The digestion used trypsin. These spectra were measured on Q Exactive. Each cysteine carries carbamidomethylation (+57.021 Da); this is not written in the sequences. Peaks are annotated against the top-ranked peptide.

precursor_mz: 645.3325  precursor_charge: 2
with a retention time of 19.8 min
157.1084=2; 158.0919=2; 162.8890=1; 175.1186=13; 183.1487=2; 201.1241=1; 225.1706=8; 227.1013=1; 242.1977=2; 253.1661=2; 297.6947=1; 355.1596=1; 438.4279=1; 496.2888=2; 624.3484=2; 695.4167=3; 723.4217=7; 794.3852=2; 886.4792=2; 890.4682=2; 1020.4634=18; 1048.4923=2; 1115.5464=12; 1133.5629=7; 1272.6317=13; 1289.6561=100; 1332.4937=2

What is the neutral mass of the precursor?
Result 1288.650 Da; calc: (m/z − 1.00728) × 2.

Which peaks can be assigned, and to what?
y1-H2O	157.1084
y1-NH3	158.0919
y1	175.1186
a2	242.1977
b2-NH3	253.1661
internal PEQ	355.1596
b4	496.2888
b5	624.3484
a6	695.4167
b6	723.4217
y6	794.3852
b7	886.4792
y8	1020.4634
b9	1115.5464
y9	1133.5629
parent	1289.6561

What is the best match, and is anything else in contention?
RLPEQVYNDR
Est. probability: 99%

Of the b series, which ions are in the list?
b4, b5, b6, b7 and b9.

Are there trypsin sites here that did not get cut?
1 missed, following R1.

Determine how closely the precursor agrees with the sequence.
Since the calculated m/z is 645.3335, the error works out to -1.5 ppm.

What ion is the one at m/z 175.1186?
For m/z 175.1186, the assignment is y1: the last residue (R), charge 1+.